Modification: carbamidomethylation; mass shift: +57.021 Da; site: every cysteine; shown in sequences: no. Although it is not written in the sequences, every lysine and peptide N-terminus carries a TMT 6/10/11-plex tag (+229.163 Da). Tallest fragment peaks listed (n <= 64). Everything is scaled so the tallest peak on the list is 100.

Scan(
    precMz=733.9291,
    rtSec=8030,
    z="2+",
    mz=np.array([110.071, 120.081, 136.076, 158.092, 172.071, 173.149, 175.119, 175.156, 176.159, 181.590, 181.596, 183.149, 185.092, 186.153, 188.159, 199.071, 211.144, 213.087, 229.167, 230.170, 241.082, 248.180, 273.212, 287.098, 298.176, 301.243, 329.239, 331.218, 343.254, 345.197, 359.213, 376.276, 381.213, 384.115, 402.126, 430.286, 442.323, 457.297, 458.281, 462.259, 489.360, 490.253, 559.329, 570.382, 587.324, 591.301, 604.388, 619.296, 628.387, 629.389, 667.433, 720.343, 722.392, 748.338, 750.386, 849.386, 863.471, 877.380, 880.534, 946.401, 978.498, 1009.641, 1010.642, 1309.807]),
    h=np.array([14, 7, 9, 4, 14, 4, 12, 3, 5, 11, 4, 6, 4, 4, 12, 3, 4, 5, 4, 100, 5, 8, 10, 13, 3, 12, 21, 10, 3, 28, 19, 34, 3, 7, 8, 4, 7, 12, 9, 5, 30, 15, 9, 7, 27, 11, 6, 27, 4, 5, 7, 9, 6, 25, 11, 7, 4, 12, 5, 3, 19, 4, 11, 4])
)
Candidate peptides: {"DLEYLDLK": "very strong"}
Modifications: only the fixed ones
Theoretical neutral mass: 1465.8434 Da
Precursor error: +0.2 ppm
Bonds covered: 7 of 7
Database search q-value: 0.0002
Peak labels: immonium Y (136.076) | intact tag (230.170) | b1 (345.197) | y1 (376.276) | a2 (430.286) | b2 (458.281) | y2 (489.360) | a3 (559.329) | b3 (587.324) | y3 (604.388) | a4 (722.392) | b4 (750.386) | b5 (863.471) | y5 (880.534) | b6 (978.498)

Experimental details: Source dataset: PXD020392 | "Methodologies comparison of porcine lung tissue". The sample under study is from Sus scrofa domesticus. Experimental condition: material: lung tissue; tmt mix: control and hydrogen sulfide inhalation lung samples; fraction: fraction 4. Protease: trypsin. The fragmentation method was HCD, and the measurements were made on Orbitrap Fusion Lumos.